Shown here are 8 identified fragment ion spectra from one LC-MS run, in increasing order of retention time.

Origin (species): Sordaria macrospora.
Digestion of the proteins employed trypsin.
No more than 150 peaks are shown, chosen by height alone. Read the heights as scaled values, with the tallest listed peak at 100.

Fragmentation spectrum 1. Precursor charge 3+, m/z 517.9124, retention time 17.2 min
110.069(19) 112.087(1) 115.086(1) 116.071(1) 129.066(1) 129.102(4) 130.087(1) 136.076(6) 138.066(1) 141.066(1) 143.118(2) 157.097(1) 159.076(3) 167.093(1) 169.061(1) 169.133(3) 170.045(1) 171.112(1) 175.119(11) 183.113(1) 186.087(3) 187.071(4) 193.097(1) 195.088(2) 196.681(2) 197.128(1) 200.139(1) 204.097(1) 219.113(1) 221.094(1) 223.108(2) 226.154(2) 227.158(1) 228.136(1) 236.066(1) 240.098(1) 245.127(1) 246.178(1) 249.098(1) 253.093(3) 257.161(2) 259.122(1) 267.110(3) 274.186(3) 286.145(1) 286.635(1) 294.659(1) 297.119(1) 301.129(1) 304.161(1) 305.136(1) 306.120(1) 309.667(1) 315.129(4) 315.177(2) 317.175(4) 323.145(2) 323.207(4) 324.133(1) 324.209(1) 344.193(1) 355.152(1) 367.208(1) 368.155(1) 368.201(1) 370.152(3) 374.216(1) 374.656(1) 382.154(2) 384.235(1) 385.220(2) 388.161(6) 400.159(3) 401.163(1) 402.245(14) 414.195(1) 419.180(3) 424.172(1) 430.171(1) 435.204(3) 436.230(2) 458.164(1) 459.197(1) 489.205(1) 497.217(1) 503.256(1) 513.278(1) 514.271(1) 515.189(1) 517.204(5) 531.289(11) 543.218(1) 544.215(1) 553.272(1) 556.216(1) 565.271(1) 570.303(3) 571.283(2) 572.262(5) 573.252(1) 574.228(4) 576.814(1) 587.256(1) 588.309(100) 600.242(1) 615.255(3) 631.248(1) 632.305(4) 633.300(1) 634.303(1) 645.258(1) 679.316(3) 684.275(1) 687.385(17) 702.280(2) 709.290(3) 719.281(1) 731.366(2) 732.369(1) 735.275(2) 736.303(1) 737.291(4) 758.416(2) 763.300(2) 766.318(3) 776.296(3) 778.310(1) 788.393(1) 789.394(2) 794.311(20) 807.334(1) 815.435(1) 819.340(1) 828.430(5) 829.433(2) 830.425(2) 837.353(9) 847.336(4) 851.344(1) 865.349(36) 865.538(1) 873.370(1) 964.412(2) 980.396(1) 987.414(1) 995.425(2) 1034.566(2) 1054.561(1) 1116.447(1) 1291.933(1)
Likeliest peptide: QGLNC[Carbamidomethyl]YEVPTGWK - 90%
Modifications: carbamidomethylation on C5; Chemical formula: C69H102N18O21S
Annotated peaks:
- y5, 588.309
- y5^2+, 294.659
- y6, 687.385
- y6^2+, 344.193
- b2, 186.087
- b5, 573.252
- b6, 736.303
- b7, 865.349
- b8, 964.412
- y1-H2O, 129.102
- y1-NH3, 130.087
- y5-H2O, 570.303
- y5-NH3, 571.283
- y5-NH3^2+, 286.145
- b2-NH3, 169.061
- b5-NH3, 556.216
- b6-NH3, 719.281
- b7-H2O, 847.336
- a7, 837.353
- internal TG-H2O, 141.066
- internal GL-CO, 143.118
- internal TG, 159.076
- internal VP-CO, 169.133
- internal GL, 171.112
- internal VP, 197.128
- internal LN-CO, 200.139
- internal LN, 228.136
- internal LNC[Carbamidomethyl], 388.161
- imm. Y, 136.076
Probable second peptide in the scan: HDFPPKPVEEAQR, charge 3, m/z 517.26; its peaks: y1 175.119, b2 253.093, y3 374.216, b3 400.159, y4 503.256, y6 731.366

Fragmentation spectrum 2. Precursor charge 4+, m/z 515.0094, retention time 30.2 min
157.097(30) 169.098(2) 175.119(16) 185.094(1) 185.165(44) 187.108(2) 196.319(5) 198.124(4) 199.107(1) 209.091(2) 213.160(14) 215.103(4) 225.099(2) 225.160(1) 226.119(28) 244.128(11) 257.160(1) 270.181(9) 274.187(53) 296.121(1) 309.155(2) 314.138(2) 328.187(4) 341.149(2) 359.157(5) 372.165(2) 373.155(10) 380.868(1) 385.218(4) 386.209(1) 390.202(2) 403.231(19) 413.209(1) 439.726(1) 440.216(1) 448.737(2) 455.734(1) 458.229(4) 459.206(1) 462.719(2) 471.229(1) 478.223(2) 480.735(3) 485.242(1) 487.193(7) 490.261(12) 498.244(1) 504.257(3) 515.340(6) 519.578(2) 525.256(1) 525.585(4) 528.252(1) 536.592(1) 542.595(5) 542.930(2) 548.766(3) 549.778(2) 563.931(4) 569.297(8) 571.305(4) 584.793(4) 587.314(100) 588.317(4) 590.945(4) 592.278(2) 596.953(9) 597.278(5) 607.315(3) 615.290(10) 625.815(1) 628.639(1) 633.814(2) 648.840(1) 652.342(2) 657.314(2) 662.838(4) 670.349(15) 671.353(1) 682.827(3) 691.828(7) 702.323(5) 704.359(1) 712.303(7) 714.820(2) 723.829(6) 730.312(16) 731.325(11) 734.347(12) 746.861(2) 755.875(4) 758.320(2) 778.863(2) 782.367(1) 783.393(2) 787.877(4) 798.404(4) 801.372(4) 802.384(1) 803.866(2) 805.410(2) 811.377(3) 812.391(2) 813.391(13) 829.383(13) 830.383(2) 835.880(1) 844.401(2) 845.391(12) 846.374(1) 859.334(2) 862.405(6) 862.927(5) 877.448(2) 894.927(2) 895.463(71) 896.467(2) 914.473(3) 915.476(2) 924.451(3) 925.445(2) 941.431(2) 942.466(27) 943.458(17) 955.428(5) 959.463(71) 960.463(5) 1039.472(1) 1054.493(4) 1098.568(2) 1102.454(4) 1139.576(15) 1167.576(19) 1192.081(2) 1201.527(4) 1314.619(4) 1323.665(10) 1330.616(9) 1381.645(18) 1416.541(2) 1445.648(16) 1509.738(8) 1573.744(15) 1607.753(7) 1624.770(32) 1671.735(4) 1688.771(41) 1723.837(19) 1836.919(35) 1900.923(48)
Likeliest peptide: GVIVDKDFSHPQM[Oxidation]PSEVR - 99%
Modifications: oxidation on M13; Chemical formula: C89H141N25O29S
Annotated peaks:
- y1, 175.119
- y2, 274.187
- y3, 403.231
- y4, 490.261
- y5, 587.314
- y6, 734.347
- y7, 862.405
- y8, 959.463
- y9^2+, 548.766
- y10^2+, 592.278
- y11, 1330.616
- y12, 1445.648
- y13, 1573.744
- y13^3+, 525.256
- y14, 1688.771
- y16, 1900.923
- b2, 157.097
- b3, 270.181
- b10, 1098.568
- b10^2+, 549.778
- b12, 1323.665
- y2-NH3, 257.160
- y3-H2O, 385.218
- y6-CH4SO, 670.349
- y7-H2O, 844.401
- y8-CH4SO, 895.463
- y8-H2O^2+, 471.229
- y12-CH4SO, 1381.645
- y12-NH3^2+, 714.820
- y13-CH4SO, 1509.738
- y13-NH3^2+, 778.863
- y14-CH4SO, 1624.770
- y14-NH3, 1671.735
- y14-H2O^2+, 835.880
- y15-CH4SO, 1723.837
- y16-CH4SO, 1836.919
- internal PS, 185.094
- internal VI-CO, 185.165
- internal VD-CO, 187.108
- internal PQ-CO, 198.124
- internal VI, 213.160
- internal VD, 215.103
- internal SH, 225.099
- internal PQ, 226.119
- internal DK, 244.128
- internal IVD, 328.187
- internal DKD, 359.157
- internal FSH, 372.165
- internal PQM[Oxidation], 373.155
- internal DFSH, 487.193
- y5 iso1, 588.317
- y6-CH4SO iso1, 671.353
- y8-CH4SO iso1, 896.467
- y8 iso1, 960.463

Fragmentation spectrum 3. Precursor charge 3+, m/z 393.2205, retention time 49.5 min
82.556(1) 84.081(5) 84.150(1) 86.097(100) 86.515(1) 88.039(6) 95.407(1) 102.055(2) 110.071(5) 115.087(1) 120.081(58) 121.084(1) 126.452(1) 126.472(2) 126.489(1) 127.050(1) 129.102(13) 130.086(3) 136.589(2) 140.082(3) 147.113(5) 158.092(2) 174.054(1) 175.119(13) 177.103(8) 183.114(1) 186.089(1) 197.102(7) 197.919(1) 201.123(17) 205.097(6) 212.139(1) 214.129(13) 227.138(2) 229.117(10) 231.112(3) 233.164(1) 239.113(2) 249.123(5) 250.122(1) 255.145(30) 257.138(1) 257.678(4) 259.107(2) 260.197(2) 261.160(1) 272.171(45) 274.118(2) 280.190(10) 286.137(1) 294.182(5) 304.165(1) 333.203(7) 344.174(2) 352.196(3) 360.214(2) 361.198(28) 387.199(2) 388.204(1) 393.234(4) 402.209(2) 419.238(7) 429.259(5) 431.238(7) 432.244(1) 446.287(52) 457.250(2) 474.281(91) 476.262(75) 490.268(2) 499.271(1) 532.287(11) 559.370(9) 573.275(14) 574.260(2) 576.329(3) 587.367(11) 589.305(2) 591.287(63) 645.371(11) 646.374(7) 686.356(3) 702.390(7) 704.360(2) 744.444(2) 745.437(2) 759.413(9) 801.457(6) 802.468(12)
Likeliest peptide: GRFLIDGFPR - 99%
Modifications: none; Chemical formula: C55H84N16O13
Annotated peaks:
- y1, 175.119
- y2, 272.171
- y2^2+, 136.589
- y3, 419.238
- y4, 476.262
- y5, 591.287
- b2, 214.129
- b3, 361.198
- b4, 474.281
- b5, 587.367
- b5^2+, 294.182
- b6, 702.390
- b7, 759.413
- y1-NH3, 158.092
- y2-NH3, 255.145
- y3-NH3, 402.209
- y5-H2O, 573.275
- y5-NH3, 574.260
- y6-H2O, 686.356
- b2-NH3, 197.102
- b3-NH3, 344.174
- b4-NH3, 457.250
- a3, 333.203
- a4, 446.287
- a5, 559.370
- internal GF-CO, 177.103
- internal GF, 205.097
- internal FL-CO, 233.164
- internal FL, 261.160
- internal IDG, 286.137
- imm. L/I, 86.097
- imm. D, 88.039
- imm. F, 120.081
- imm. F iso1, 121.084
Probable second peptide in the scan: VEFGVLTHFK, charge 3, m/z 392.89; its peaks: y1 147.113, b2 229.117, y3 431.238, y4 532.287, y5 645.371, y7 801.457

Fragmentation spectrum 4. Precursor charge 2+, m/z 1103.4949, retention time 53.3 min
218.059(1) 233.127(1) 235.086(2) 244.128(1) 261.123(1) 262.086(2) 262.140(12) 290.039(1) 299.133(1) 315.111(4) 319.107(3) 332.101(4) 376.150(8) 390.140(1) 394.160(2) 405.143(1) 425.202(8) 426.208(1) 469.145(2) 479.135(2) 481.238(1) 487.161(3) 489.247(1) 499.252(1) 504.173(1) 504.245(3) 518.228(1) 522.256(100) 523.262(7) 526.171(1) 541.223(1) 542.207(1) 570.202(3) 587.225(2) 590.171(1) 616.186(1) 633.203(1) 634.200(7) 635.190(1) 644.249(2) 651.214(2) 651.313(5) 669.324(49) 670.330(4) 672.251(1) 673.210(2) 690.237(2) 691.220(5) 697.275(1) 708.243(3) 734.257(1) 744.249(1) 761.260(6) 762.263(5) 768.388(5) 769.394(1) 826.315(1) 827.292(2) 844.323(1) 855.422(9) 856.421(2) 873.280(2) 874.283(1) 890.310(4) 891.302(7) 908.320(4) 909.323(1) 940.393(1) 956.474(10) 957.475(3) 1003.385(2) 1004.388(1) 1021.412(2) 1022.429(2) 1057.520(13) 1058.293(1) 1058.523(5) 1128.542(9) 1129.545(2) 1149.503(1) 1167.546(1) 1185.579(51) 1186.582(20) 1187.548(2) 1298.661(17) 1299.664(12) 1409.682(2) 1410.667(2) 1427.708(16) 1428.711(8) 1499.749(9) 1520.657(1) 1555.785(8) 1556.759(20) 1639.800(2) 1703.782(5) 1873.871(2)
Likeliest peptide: ATC[Carbamidomethyl]GNM[Oxidation]GAEIGATTSVFPYDK - 99%
Modifications: carbamidomethylation on C3 and oxidation on M6; Chemical formula: C93H144N24O34S2
Annotated peaks:
- y2, 262.140
- y3, 425.202
- y4, 522.256
- y5, 669.324
- y6, 768.388
- y7, 855.422
- y8, 956.474
- y9, 1057.520
- y10, 1128.542
- y11, 1185.579
- y12, 1298.661
- y13, 1427.708
- y18, 1873.871
- b4, 390.140
- b6, 651.214
- b7, 708.243
- b9, 908.320
- b10, 1021.412
- y2-H2O, 244.128
- y4-H2O, 504.245
- y5-H2O, 651.313
- y13-H2O, 1409.682
- y13-NH3, 1410.667
- b3-H2O, 315.111
- b5-NH3, 487.161
- b6-CH4SO, 587.225
- b6-H2O, 633.203
- b6-NH3, 634.200
- b7-CH4SO, 644.249
- b7-H2O, 690.237
- b7-NH3, 691.220
- b9-CH4SO, 844.323
- b9-H2O, 890.310
- b9-NH3, 891.302
- b10-H2O, 1003.385
- internal C[Carbamidomethyl]G, 218.059
- internal PY-CO, 233.127
- internal PY, 261.123
- internal TC[Carbamidomethyl], 262.086
- internal TC[Carbamidomethyl]G, 319.107
- internal C[Carbamidomethyl]GN, 332.101
- internal PYD, 376.150
- internal M[Oxidation]GAE, 405.143
- internal C[Carbamidomethyl]GNM[Oxidation], 479.135
- y3 iso1, 426.208
- y4 iso1, 523.262
- y5 iso1, 670.330
- y6 iso1, 769.394
- y7 iso1, 856.421
- b9 iso1, 909.323
- y8 iso1, 957.475
- b10-H2O iso1, 1004.388
- y9 iso1, 1058.523
- y10 iso1, 1129.545
- y11 iso1, 1186.582
- y12 iso1, 1299.664
- y13 iso1, 1428.711

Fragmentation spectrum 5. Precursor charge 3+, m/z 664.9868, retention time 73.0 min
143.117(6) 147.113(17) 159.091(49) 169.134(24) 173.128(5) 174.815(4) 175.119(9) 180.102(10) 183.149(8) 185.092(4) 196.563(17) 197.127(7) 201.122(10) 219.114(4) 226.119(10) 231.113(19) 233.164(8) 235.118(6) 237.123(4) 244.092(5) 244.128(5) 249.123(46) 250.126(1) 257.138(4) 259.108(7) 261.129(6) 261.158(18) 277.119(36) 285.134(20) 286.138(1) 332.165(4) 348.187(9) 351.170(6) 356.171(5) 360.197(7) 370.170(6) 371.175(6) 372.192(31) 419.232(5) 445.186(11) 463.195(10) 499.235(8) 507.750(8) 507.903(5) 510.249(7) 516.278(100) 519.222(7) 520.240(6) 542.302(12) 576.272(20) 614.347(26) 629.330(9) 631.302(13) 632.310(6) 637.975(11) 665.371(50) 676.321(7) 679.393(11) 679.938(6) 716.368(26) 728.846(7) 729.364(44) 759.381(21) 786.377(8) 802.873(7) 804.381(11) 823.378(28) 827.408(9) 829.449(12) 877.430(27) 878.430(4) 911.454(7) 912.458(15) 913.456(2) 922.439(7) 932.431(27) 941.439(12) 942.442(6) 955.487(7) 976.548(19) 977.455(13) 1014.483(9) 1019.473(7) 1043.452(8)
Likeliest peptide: EFLM[Oxidation]AEIEHFVDPASNK - 99%
Modifications: oxidation on M4; Chemical formula: C89H133N21O29S
Annotated peaks:
- y1, 147.113
- y2, 261.158
- y3, 348.187
- y4, 419.232
- y5, 516.278
- y6, 631.302
- y8, 877.430
- y9, 1014.483
- y9^2+, 507.750
- y13^2+, 728.846
- y16^2+, 932.431
- b2, 277.119
- b14^2+, 823.378
- y2-NH3, 244.128
- y9-NH3^2+, 499.235
- b2-H2O, 259.108
- b3-H2O, 372.192
- b4-H2O, 519.222
- a2, 249.123
- internal LM[Oxidation]A, 332.165
- internal PASN, 370.170
- a2 iso1, 250.126
- y6 iso1, 632.310
- y8 iso1, 878.430

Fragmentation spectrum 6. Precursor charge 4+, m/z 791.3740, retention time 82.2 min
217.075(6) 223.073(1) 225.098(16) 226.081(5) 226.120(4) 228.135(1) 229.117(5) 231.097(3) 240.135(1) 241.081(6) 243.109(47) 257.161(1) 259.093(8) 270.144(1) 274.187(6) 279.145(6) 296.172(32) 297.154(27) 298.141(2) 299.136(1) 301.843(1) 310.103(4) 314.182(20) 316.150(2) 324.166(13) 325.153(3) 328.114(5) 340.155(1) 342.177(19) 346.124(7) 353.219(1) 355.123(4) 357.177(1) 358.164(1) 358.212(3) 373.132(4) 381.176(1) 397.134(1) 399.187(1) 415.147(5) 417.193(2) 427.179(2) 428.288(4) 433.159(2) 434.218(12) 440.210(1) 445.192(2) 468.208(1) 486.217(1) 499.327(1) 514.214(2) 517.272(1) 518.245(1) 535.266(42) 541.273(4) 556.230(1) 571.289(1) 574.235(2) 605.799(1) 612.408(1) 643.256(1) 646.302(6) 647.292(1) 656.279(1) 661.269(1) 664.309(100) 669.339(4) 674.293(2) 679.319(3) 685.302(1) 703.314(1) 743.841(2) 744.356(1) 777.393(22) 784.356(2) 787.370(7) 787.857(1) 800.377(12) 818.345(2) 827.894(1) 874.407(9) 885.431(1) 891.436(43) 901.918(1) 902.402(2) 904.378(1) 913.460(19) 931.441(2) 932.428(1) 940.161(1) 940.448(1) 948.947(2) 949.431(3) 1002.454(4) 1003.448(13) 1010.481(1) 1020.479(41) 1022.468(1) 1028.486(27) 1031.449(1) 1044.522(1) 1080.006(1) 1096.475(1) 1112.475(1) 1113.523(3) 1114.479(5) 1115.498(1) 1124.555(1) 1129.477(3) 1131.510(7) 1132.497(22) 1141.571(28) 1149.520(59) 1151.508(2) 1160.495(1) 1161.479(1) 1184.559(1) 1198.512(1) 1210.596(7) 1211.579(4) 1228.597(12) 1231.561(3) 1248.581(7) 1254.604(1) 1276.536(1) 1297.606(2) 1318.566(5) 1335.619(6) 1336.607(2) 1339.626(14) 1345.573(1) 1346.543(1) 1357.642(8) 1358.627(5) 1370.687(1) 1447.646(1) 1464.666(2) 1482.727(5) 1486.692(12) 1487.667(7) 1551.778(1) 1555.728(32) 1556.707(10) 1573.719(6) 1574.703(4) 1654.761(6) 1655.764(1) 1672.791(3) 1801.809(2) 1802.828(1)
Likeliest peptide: ANGVPLFSSHMIDLSEESVEENIETC[Carbamidomethyl]VR - 99%
Modifications: carbamidomethylation on C26; Chemical formula: C133H212N36O49S2
Annotated peaks:
- y2, 274.187
- y3, 434.218
- y4, 535.266
- y5, 664.309
- y6, 777.393
- y7, 891.436
- y8, 1020.479
- y9, 1149.520
- y10, 1248.581
- y11, 1335.619
- y12, 1464.666
- b3, 243.109
- b4, 342.177
- y2-NH3, 257.161
- y3-NH3, 417.193
- y5-H2O, 646.302
- y7-NH3, 874.407
- y8-NH3, 1003.448
- y9-H2O, 1131.510
- y9-NH3, 1132.497
- y10-NH3, 1231.561
- y12-NH3, 1447.646
- b3-H2O, 225.098
- b3-NH3, 226.081
- b4-H2O, 324.166
- b4-NH3, 325.153
- b18-H2O^2+, 948.947
- b18-NH3^2+, 949.431
- a4, 314.182
- internal NI, 228.135
- internal ID, 229.117
- internal ET, 231.097
- internal EE-H2O, 241.081
- internal EE, 259.093
- internal DLS-H2O, 298.141
- internal DLS, 316.150
- internal SEE-H2O, 328.114
- internal SEE, 346.124
- internal ENI, 357.177
- internal VEE, 358.164
- internal PLF, 358.212
- internal SEES, 433.159
- internal DLSE, 445.192
- internal EENI, 486.217
- internal PLFSSH, 669.339

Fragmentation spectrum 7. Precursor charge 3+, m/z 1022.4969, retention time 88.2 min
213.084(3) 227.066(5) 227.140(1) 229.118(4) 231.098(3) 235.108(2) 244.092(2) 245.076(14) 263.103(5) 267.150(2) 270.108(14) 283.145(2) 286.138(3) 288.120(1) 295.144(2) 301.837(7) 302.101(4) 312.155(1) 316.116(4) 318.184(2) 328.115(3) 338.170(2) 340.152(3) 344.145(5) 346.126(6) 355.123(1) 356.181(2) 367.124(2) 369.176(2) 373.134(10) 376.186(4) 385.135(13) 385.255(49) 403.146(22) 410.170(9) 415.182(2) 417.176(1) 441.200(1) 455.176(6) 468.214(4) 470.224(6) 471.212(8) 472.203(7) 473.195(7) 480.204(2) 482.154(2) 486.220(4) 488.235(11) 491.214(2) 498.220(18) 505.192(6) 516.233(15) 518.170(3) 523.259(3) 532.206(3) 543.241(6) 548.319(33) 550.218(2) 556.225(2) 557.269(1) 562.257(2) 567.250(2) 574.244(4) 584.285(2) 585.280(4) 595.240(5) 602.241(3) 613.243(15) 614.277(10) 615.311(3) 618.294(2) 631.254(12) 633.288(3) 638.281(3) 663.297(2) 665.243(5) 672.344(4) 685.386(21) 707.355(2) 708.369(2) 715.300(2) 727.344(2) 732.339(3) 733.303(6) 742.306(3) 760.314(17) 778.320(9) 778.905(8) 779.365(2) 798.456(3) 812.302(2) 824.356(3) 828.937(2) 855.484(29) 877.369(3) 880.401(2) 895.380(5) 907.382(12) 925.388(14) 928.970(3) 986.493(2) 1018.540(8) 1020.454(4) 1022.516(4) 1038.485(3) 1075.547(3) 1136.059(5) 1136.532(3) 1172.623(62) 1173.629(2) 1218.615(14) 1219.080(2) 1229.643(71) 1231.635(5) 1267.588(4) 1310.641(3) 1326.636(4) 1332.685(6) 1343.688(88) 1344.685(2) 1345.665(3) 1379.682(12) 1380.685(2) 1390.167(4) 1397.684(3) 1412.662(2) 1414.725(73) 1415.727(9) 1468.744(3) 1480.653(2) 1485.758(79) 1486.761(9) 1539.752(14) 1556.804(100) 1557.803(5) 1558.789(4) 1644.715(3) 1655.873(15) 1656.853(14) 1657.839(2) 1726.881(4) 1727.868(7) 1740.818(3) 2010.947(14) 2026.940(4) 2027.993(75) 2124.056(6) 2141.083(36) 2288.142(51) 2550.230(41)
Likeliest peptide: GTEDLDFFIGDEAVAAANGPGYGLHYPIR - 99%
Modifications: none; Chemical formula: C139H201N35O44
Annotated peaks:
- y3, 385.255
- y4, 548.319
- y5, 685.386
- y6, 798.456
- y7, 855.484
- y8, 1018.540
- y9, 1075.547
- y10, 1172.623
- y11, 1229.643
- y12, 1343.688
- y12^2+, 672.344
- y13, 1414.725
- y14, 1485.758
- y15, 1556.804
- y15^2+, 778.905
- y16, 1655.873
- y17, 1726.881
- y20, 2027.993
- y21, 2141.083
- y22, 2288.142
- y24, 2550.230
- b3, 288.120
- b4, 403.146
- b5, 516.233
- b6, 631.254
- b7, 778.320
- b8, 925.388
- b9, 1038.485
- y12-NH3, 1326.636
- y13-NH3, 1397.684
- y14-NH3, 1468.744
- y15-NH3, 1539.752
- y20-NH3, 2010.947
- y21-NH3, 2124.056
- y22-NH3^2+, 1136.059
- b3-H2O, 270.108
- b4-H2O, 385.135
- b5-H2O, 498.220
- b6-H2O, 613.243
- b7-H2O, 760.314
- b8-H2O, 907.382
- b9-H2O, 1020.454
- a5, 488.235
- internal ED-H2O, 227.066
- internal DL, 229.118
- internal TE, 231.098
- internal DF-CO, 235.108
- internal ED, 245.076
- internal DF, 263.103
- internal FF-CO, 267.150
- internal IGD, 286.138
- internal FF, 295.144
- internal DEA, 316.116
- internal TED-H2O, 328.115
- internal DLD, 344.145
- internal TED, 346.126
- internal GDEA, 373.134
- internal LDF, 376.186
- internal DFF, 410.170
- internal IGDE, 415.182
- internal DLDF, 491.214
- y10 iso1, 1173.629
- y12 iso1, 1344.685
- y13 iso1, 1415.727
- y14 iso1, 1486.761
- y15 iso1, 1557.803

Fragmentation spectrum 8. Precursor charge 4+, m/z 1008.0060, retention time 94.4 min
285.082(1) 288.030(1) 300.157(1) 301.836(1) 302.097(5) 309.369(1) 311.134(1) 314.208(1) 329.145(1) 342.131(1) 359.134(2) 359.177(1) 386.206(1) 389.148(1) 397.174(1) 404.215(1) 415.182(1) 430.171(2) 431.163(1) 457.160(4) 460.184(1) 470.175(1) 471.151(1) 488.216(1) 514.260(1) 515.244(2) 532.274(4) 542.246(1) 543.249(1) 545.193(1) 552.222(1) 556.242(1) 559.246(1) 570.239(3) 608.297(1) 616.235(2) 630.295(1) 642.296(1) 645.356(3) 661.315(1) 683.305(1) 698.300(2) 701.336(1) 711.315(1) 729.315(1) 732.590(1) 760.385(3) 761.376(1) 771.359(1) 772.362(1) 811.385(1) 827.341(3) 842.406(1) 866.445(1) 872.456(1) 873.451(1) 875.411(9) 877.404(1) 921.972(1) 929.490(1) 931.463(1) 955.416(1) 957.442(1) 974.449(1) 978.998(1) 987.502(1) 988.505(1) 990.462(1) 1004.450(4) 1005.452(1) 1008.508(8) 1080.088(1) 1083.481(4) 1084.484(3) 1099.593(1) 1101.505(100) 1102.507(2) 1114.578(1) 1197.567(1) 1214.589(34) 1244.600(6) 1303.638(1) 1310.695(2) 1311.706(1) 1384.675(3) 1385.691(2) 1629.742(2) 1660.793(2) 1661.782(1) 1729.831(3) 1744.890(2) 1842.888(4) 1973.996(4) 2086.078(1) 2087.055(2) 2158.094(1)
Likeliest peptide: VMQEATQSGGVRPYGVSLLIAGWDEGILPEDDIQEQK - 90%
Modifications: none; Chemical formula: C176H278N46O60S
Annotated peaks:
- y3, 404.215
- y4, 532.274
- y5, 645.356
- y6, 760.385
- y7, 875.411
- y8, 1004.450
- y9, 1101.505
- y10, 1214.589
- y12, 1384.675
- b3, 359.177
- b4, 488.216
- b5, 559.246
- b12, 1244.600
- b16, 1660.793
- b19, 1973.996
- b19^2+, 987.502
- b20, 2087.055
- b21, 2158.094
- y3-H2O, 386.206
- y4-H2O, 514.260
- y4-NH3, 515.244
- y9-H2O, 1083.481
- y9-H2O^2+, 542.246
- y10-NH3, 1197.567
- b6-H2O, 642.296
- b17-H2O, 1729.831
- b18-H2O, 1842.888
- b18-H2O^2+, 921.972
- b19-NH3^2+, 978.998
- internal EGI, 300.157
- internal DEG, 302.097
- internal QEA-H2O, 311.134
- internal SLL, 314.208
- internal QEA, 329.145
- internal PED, 342.131
- internal GWD, 359.134
- internal MQE, 389.148
- internal DEGI, 415.182
- internal AGWD, 430.171
- internal MQEA, 460.184
- internal PEDDI, 570.239
- internal PEDDIQ, 698.300
- y8 iso1, 1005.452
- y9-H2O iso1, 1084.484
- y9 iso1, 1102.507
- b16 iso1, 1661.782